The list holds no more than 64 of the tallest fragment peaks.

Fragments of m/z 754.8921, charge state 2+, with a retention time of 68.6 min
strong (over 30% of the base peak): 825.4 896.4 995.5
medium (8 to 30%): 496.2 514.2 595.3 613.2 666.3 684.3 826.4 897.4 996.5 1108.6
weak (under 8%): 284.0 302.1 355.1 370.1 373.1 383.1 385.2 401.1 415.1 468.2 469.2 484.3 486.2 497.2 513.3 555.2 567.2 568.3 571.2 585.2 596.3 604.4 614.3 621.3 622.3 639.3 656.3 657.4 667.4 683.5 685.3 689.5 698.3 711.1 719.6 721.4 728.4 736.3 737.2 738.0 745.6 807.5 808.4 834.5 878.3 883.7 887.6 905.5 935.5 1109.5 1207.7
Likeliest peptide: EGDVIVAPAGSIMHL (prob. 0.99)
Modifications: none
Calculated monoisotopic mass: 1507.7705 Da
Explained intensity: 85%
Cleavage: one end was not made by the enzyme
Interpreted peaks: 284.0 = b3-H2O | 302.1 = b3 | 373.1 = a4 | 383.1 = b4-H2O | 401.1 = b4 | 486.2 = a5 | 496.2 = b5-H2O | 497.2 = b5-H2O+i | 514.2 = b5 | 585.2 = a6 | 595.3 = b6-H2O | 596.3 = b6-H2O+i | 604.4 = y12^2 | 613.2 = b6 | 614.3 = b6+i | 656.3 = a7 | 666.3 = b7-H2O | 667.4 = b7-H2O+i | 684.3 = b7 | 685.3 = b7+i | 728.4 = y7 | 825.4 = y8 | 826.4 = y8+i | 834.5 = b9-H2O | 896.4 = y9 | 897.4 = y9+i | 995.5 = y10 | 996.5 = b11 | 1108.6 = y11 | 1109.5 = b12 | 1207.7 = y12

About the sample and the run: The peptides result from digestion with trypsin. Fragmentation was carried out by CID, with LTQ Orbitrap Velos as the instrument. Fragment m/z values are accurate only to about 0.5.